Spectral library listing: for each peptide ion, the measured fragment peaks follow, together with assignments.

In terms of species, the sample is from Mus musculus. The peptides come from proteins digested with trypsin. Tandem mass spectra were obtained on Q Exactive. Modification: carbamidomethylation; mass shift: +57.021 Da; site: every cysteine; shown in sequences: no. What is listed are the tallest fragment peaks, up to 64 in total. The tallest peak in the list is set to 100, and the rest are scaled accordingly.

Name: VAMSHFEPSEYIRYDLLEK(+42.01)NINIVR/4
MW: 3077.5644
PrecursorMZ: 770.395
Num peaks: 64
102.055 6 imm(E)
102.973 3
110.071 7 imm(H)
111.646 2
117.160 2
120.081 11 imm(F)
126.091 26 imm(K(ac)-17)
127.087 6
129.102 17
136.075 10 imm(Y)
143.118 3 a2
157.133 6
171.112 2 b2
175.118 14 y1
185.128 2
187.144 7
200.138 2 int(NI-28)
212.102 2
214.558 5
215.138 2
228.134 5 int(NI)
274.186 3 y2
282.143 3 int(EK(+42.01)-18)
285.154 5 int(K(+42.01)N)
300.154 3 int(EK(+42.01))
305.621 6
387.269 5 y3
462.222 2
501.314 29 y4
601.856 3
614.397 14 y5
657.372 3
673.310 3 b6
711.416 3 y6-17
728.440 31 y6
748.896 5
760.380 2
761.891 3
762.381 2
802.356 12 b7
863.488 2
882.430 6
898.550 6 y7
934.523 3
942.947 2
991.486 2
1010.555 2 y8-17
1027.588 10 y8
1028.013 4
1040.999 2
1090.528 2
1091.022 11 b18(2+)
1130.604 2 y18-17(2+)
1177.576 2
1184.637 2
1379.701 3
1513.223 2
1540.782 100
1825.814 24 b15
1938.893 39 b16
2051.976 20 b17
2182.023 8
2198.051 36
2324.971 3
Confidence in the match: 99%

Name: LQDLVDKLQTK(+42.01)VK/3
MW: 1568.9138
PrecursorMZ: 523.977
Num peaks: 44
102.974 7
106.155 5
110.072 9
117.163 7
120.081 20
126.070 4
126.091 32 imm(K(ac)-17)
129.102 44 y1-18
130.086 5 y1-17
131.118 49
134.500 5
136.075 7
137.893 5
139.116 5
147.113 32 y1
151.621 5
152.917 5
155.985 5
201.123 42 int(DL-28)
225.123 29 b2-17
226.001 5
229.118 38 int(DL)
242.149 33 b2
244.092 7 int(QD)
244.129 11 int(DK)
246.181 8 y2
357.177 19 b3
359.438 5
443.788 9 y7(2+)
481.263 33
493.157 7
501.302 11 y8(2+)
517.333 14 y4
550.837 29 y9(2+)
607.379 10 y10(2+)
645.393 43 y5
707.863 8
758.476 51 y6
835.957 7
886.571 29 y7
1001.596 80 y8
1100.664 11 y9
1328.773 100 y11
1439.810 49 y12-17
Confidence in the match: 99%

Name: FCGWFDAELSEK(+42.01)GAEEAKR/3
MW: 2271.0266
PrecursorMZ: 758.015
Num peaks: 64
102.987 6
120.081 100 imm(F)
127.086 9
129.102 68
130.086 14
133.043 5 imm(C(cam))
136.075 14
147.112 29
156.003 6
159.091 18 imm(W)
165.102 62
169.133 7
171.112 7
175.119 20 y1
183.089 5
186.124 6
187.107 5
191.117 9
197.128 9
199.107 8
212.103 22
214.556 17
221.128 50
244.108 9
249.123 30
251.175 22
273.154 5
274.118 17
275.207 6
281.052 5
291.079 15
299.061 18
308.106 30 b2
311.170 9
325.492 6
334.142 5
355.069 5
359.027 9
365.127 19 b3
374.250 5 y3
381.212 5
429.089 7
497.762 5
509.271 5
580.305 5
632.336 7 y5
679.359 6
694.352 46
703.373 6 y6
714.460 11
730.869 7
760.390 45 y7
807.433 30
861.415 20 y15(2+)
930.497 31 y8
954.962 7
993.514 63
1059.539 11 y9
1070.542 7
1146.571 61 y10
1165.614 9
1211.650 7
1259.654 7 y11
1964.925 61 y17
Confidence in the match: 99%

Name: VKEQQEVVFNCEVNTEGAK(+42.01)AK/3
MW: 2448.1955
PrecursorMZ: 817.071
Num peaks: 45
102.985 6
108.118 5
112.463 6
117.174 7
120.081 36 imm(F)
126.091 13 imm(K(ac)-17)
129.102 30 y1-18
134.512 10
147.112 7 y1
151.481 6
156.003 8
171.879 6
183.089 8
190.360 6
235.484 6
237.870 7
249.145 6
262.118 11 int(FN)
275.137 7
294.653 7
305.618 39
325.498 7
331.139 9
388.254 12 y3
394.866 7
404.124 9 int(NCE)
515.657 8
516.315 40 y5
645.358 36 y6
650.259 8
681.331 13 b11(2+)
742.375 25 b6
746.403 35 y7
784.089 8
841.440 50 b7
843.421 11 y8-17
860.446 100 y8
893.435 10
940.506 61 b8
959.514 59 y9
983.748 9
1709.160 11
1725.252 11
2337.269 14
2337.710 18
Confidence in the match: 98%

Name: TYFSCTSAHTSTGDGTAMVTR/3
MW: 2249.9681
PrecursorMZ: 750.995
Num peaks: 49
101.071 3
110.071 5 imm(H)
117.171 2
120.081 14 imm(F)
133.043 2 imm(C(cam))
134.506 2
136.075 9 imm(Y)
141.137 1
167.376 1
175.042 1
175.119 2 y1
193.097 2
194.783 1
208.962 1
227.036 6
237.123 100 a2
244.063 3
262.087 1 int(CT)
263.639 2
265.118 26 b2
276.167 2 y2
283.142 1
360.505 1
375.235 2 y3
377.977 1
383.195 3
577.312 3 y5
609.170 2
667.311 6 y13(2+)
732.320 2
735.379 15 y7
746.843 2
791.314 3
797.371 2
876.880 2 y17(2+)
902.901 2
907.427 9 y9
985.926 6
994.934 4
1008.479 5 y10
1095.503 18 y11
1196.547 24 y12
1333.613 11 y13
1415.698 2
1821.785 13 y18-18
1839.790 30 y18
1968.852 6 y19-18
1986.854 59 y19
2164.747 3
Confidence in the match: 99%